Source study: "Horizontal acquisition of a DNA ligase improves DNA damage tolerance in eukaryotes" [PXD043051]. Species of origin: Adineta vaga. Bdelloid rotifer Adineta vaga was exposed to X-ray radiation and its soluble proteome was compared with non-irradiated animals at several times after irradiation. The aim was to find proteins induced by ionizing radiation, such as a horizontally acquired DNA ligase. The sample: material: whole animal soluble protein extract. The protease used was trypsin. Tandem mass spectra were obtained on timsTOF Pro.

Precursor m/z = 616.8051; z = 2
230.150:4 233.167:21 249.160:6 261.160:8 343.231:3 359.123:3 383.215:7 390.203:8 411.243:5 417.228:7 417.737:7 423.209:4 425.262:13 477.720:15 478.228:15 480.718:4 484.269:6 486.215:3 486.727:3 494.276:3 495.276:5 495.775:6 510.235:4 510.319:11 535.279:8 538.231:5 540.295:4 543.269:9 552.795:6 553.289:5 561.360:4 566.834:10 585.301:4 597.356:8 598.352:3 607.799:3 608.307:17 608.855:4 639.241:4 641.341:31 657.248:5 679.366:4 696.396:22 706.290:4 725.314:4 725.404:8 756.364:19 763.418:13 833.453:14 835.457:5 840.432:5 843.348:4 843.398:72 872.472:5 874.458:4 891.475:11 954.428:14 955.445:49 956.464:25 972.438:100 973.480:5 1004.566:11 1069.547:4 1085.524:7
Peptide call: FLESDTDHLR - 99%
Chemical formula: C53H81N15O19; Monoisotopic mass: 1231.5833 Da; Error: +10.0 ppm; Intensity explained: 46%; Order not shown by the fragments: H8-R10
Fragment ions: 972.44 (y8); 843.40 (y7); 641.34 (y5); 233.17 (a2); 756.36 (y6); 477.72 (y8-H2O(2+)); 954.43 (y8-H2O); 425.26 (y3); 543.27 (y9(2+)); 390.20 (b3); 261.16 (b2); 1085.52 (y9); 540.30 (y4); 486.73 (y8(2+)); 607.80 (p-H2O(2+))